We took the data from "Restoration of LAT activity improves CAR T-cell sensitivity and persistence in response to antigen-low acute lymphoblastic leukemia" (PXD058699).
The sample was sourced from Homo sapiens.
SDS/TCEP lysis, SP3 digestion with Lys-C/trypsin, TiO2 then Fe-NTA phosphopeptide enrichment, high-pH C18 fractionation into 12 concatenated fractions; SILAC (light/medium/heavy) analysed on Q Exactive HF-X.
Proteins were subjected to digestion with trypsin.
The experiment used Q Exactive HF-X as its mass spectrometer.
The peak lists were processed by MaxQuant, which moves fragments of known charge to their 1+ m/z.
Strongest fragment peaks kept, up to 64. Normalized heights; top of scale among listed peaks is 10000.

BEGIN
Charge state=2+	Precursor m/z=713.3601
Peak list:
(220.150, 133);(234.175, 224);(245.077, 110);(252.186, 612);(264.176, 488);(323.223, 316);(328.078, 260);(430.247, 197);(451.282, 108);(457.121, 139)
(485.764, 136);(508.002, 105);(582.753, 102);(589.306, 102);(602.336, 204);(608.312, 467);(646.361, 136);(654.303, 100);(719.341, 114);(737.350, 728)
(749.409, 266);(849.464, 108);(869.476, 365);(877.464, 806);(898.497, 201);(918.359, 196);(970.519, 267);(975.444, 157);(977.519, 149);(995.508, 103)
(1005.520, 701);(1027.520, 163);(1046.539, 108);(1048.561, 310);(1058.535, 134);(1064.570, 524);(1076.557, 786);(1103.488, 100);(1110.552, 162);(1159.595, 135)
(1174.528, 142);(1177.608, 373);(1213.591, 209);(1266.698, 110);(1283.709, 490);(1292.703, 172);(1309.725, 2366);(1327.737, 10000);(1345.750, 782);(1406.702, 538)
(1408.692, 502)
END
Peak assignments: 234.175 (y2-H2O), 252.186 (y2), 264.176 (b2), 323.223 (y3), 430.247 (b4-H3PO4), 451.282 (y4), 589.306 (b11-H3PO4++), 602.336 (b6-H3PO4), 749.409 (b7-H3PO4), 877.464 (b8-H3PO4), 898.497 (y8), 975.444 (b8), 1005.520 (b9-H3PO4), 1064.570 (y10-H3PO4), 1076.557 (b10-H3PO4), 1103.488 (b9), 1174.528 (b10), 1177.608 (b11-H3PO4)
Candidate peptides:
1. R[+6.0201]TPS[+79.9663]ATFQQATK[+4.0251] (0.80)
2. R[+6.0201]T[+79.9663]PSATFQQATK[+4.0251] (0.10)
3. R[+6.0201]TPSAT[+79.9663]FQQATK[+4.0251] (0.10)
The fragments leave the site open.
From protein: Histone-lysine N-methyltransferase 2A (KMT2A, Q03164); Residues: 258-269; Species: Homo sapiens; Neutral mass: 1424.706 Da